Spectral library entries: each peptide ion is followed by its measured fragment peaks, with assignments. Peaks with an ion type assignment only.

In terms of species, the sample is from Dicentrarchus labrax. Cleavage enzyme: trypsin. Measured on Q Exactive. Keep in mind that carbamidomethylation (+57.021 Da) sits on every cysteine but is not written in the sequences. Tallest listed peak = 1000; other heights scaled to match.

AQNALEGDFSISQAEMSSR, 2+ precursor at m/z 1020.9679
mz[1414.627] = 1000 [y13]
mz[1543.668] = 880 [y14]
mz[895.393] = 776 [y8]
mz[1242.581] = 482 [y11]
mz[1095.508] = 455 [y10]
mz[200.103] = 439 [b2]
mz[385.182] = 435 [b4]
mz[314.146] = 381 [b3]
mz[1657.759] = 335 [y15 iso1]
mz[1656.755] = 287 [y15]
mz[299.171] = 243 [internal NAL]
mz[1008.483] = 234 [y9]
mz[480.223] = 226 [y4]
mz[680.302] = 217 [y6]
mz[297.119] = 183 [b3-NH3]
mz[183.076] = 170 [b2-NH3]
mz[349.182] = 158 [y3]
mz[1357.604] = 150 [y12]
mz[368.156] = 147 [b4-NH3]
mz[609.265] = 139 [y5]
mz[357.188] = 119 [a4]
mz[186.087] = 117 [internal NA]
mz[1727.794] = 98 [y16]
mz[1525.654] = 93 [y14-H2O]
mz[158.092] = 73 [y1-NH3]
mz[480.254] = 72 [b5-H2O]
mz[1397.606] = 72 [y13-NH3]
mz[243.109] = 70 [internal QN]
mz[175.119] = 69 [y1]
mz[808.360] = 69 [y7]
mz[185.128] = 64 [internal AL]
mz[627.310] = 63 [b6]
mz[243.134] = 60 [internal LE]
mz[1841.832] = 60 [y17]
mz[262.151] = 47 [y2]
mz[428.211] = 46 [internal NALE]
mz[215.139] = 45 [internal LE-CO]
mz[296.136] = 42 [b3-H2O]
mz[157.133] = 41 [internal AL-CO]
Estimated probability: 99%